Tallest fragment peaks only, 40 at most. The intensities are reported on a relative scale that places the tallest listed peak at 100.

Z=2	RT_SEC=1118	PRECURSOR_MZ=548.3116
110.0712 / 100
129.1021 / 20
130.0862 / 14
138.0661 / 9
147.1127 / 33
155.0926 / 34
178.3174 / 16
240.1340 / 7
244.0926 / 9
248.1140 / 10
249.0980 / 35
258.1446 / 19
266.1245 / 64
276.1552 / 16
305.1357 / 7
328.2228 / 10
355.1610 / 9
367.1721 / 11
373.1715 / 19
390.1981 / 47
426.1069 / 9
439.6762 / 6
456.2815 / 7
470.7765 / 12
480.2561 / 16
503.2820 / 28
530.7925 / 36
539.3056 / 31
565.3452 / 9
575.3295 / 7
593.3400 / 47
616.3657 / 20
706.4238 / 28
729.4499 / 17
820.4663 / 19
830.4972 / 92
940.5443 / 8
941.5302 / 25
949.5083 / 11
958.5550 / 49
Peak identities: y1 +K at 147.11, y2 +E at 276.16, y3 +N at 390.20, y4 +I at 503.28, y5 +L at 616.37, y6 +L at 729.45, y7 +T at 830.50, y8 +Q at 958.56, b2 +HQ at 266.12, b3 +T at 367.17, b4 +L at 480.26, b5 +L at 593.34, b6 +I at 706.42, b7 +N at 820.47, b8 +E at 949.51, y1-H2O at 129.10, y1-NH3 at 130.09, y2-H2O at 258.14, y3-NH3 at 373.17, y8-H2O at 940.54, y8-NH3 at 941.53, y8-H2O^2 at 470.78, b2-H2O at 248.11, b2-NH3 at 249.10, b5-H2O at 575.33, a5 at 565.35, prec-H2O^2 at 539.31, internal NE at 244.09, internal TLL at 328.22, internal QTLL at 456.28, imm H at 110.07
Leading candidate: HQTLLINEK
How sure: confident, 99%
Modifications: none
Chemical formula: C48H82N14O15
Calculated mass: 1094.6084 Da
Precursor mass error: +0.2 ppm

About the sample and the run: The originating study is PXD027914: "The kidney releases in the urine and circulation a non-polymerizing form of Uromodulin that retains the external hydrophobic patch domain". Immunoprecipitation with anti-THP+EHP antibody; urea denaturation, TCEP reduction, chloroacetamide alkylation, PNGase F deglycosylation, trypsin/LysC or chymotrypsin digestion, C18 cleanup; Orbitrap Fusion Lumos (CID or EThcD) or Exploris 480 with FAIMS. Sample details: organism: Homo sapiens; method: Orbitrap Fusion Lumos, trypsin digest, EThcD. For digestion, trypsin was used. These are HCD spectra.